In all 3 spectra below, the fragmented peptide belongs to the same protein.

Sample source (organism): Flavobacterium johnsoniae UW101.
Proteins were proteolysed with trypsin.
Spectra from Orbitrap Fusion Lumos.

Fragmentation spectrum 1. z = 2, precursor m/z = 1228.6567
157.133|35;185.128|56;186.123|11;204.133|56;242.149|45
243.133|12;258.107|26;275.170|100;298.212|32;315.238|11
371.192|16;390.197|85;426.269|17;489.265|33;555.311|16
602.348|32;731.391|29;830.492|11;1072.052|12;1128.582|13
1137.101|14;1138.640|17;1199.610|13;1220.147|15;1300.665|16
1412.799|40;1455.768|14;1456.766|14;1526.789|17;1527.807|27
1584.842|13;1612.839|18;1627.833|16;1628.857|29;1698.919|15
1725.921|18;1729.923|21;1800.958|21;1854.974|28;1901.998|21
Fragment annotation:
m/z 204.133: y2 +GK
m/z 275.170: y3 +A
m/z 390.197: y4 +D
m/z 489.265: y5 +V
m/z 602.348: y6 +L
m/z 731.391: y7 +E
m/z 1412.799: y13
m/z 1729.923: y16 +TTD
m/z 1800.958: y17 +A
m/z 1901.998: y18 +T
m/z 185.128: b2 +AL
m/z 298.212: b3 +L
m/z 426.269: b4 +Q
m/z 555.311: b5 +E
m/z 1612.839: b15
m/z 1725.921: b16 +I
m/z 1854.974: b17 +E
m/z 186.123: y2-H2O
m/z 157.133: a2
m/z 1584.842: a15
m/z 1220.147: parent-NH3²⁺
m/z 242.149: internal-LQ
m/z 243.133: internal-IE
m/z 258.107: internal-QE
m/z 371.192: internal-LQE
Leading candidate: ALLQETATTDAIREVIELVDAGK
P(correct): 99%
Not ruled out: n/a

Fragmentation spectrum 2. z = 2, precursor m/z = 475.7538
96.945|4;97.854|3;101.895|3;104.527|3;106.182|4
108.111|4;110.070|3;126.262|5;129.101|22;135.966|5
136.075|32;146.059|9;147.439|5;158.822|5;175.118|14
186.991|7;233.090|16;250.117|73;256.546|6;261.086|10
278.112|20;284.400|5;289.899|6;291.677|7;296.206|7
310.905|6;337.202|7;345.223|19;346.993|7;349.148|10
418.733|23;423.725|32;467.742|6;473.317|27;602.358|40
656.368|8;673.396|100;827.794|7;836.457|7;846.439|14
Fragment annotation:
m/z 175.118: y1 +R
m/z 345.223: y3 +GI
m/z 473.317: y4 +K
m/z 602.358: y5 +E
m/z 673.396: y6 +A
m/z 337.202: y6²⁺
m/z 836.457: y7 +Y
m/z 418.733: y7²⁺
m/z 278.112: b2 +NY
m/z 349.148: b3 +A
m/z 656.368: y6-NH3
m/z 261.086: b2-NH3
m/z 250.117: a2
m/z 136.075: imm. Y
Leading candidate: NYAEKGIR
P(correct): 99%
Not ruled out: n/a

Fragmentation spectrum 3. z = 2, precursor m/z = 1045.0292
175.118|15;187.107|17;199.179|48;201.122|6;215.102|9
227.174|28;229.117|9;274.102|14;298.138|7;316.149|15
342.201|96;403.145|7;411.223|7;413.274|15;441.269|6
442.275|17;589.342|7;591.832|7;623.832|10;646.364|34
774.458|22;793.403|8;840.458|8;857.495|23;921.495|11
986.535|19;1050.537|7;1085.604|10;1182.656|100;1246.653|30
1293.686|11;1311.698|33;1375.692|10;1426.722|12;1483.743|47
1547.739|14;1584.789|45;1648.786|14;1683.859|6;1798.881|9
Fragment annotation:
m/z 175.118: y1 +R
m/z 442.275: y4 +VPA
m/z 589.342: y5 +F
m/z 646.364: y6 +G
m/z 774.458: y7 +K
m/z 921.495: y8 +M[+15.9949]
m/z 1050.537: y9 +E
m/z 1246.653: y11 +PV
m/z 623.832: y11²⁺
m/z 1375.692: y12 +E
m/z 1547.739: y14 +GD
m/z 1648.786: y15 +T
m/z 227.174: b2 +II
m/z 342.201: b3 +D
m/z 441.269: b4 +V
m/z 857.495: y8-CH4SO
m/z 986.535: y9-CH4SO
m/z 1085.604: y10-CH4SO
m/z 1182.656: y11-CH4SO
m/z 591.832: y11-CH4SO²⁺
m/z 1311.698: y12-CH4SO
m/z 1426.722: y13-CH4SO
m/z 1483.743: y14-CH4SO
m/z 1584.789: y15-CH4SO
m/z 1683.859: y16-CH4SO
m/z 1798.881: y17-CH4SO
m/z 199.179: a2
m/z 413.274: a4
m/z 187.107: internal-DV-CO
m/z 201.122: internal-VT
m/z 215.102: internal-DV
m/z 229.117: internal-ID
m/z 274.102: internal-TGD
m/z 298.138: internal-DVT-H2O
m/z 316.149: internal-DVT
m/z 403.145: internal-TGDE
Leading candidate: IIDVTGDEPVEM[+15.9949]KGFVPAR
P(correct): 99%
Not ruled out: n/a

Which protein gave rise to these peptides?
2,3,4,5-tetrahydropyridine-2,6-dicarboxylate N-succinyltransferase (Fjoh_2524, A5FGW7).

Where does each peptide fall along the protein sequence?
ALLQETATTDAIREVIELVDAGK (16-38), NYAEKGIR (87-94), IIDVTGDEPVEMKGFVPAR (204-222).

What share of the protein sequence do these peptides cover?
18%, that is 50 of 271 residues.